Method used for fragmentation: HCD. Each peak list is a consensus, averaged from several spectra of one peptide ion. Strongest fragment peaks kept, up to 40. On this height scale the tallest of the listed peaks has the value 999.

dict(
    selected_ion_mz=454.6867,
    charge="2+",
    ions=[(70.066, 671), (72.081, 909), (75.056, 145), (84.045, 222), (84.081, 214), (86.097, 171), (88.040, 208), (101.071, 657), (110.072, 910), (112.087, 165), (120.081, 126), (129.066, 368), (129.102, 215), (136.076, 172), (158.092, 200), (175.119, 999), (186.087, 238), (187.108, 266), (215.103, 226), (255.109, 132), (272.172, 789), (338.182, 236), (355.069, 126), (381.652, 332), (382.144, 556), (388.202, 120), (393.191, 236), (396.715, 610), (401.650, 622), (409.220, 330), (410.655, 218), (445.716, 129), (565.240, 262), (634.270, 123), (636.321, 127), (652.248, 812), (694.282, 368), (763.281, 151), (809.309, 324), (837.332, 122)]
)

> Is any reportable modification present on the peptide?
Yes. What should be reported: phosphorylation on Y4.

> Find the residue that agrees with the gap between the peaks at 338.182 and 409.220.
The interval measures 71.038 and matches alanine (A), residue mass 71.037.

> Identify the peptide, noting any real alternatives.
AGQY[Phospho]AYR - 0.99

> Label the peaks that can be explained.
{"Imm-Q-NH3": 84.045, "a2": 101.071, "Imm-R-NH3": 112.087, "b2": 129.066, "Imm-Y": 136.076, "y1-NH3": 158.092, "y1": 175.119, "y2": 338.182, "y5-NH3^2+": 382.144, "y3": 409.220, "y6-NH3^2+": 410.655, "y4": 652.248, "y5-NH3": 763.281, "y6": 837.332}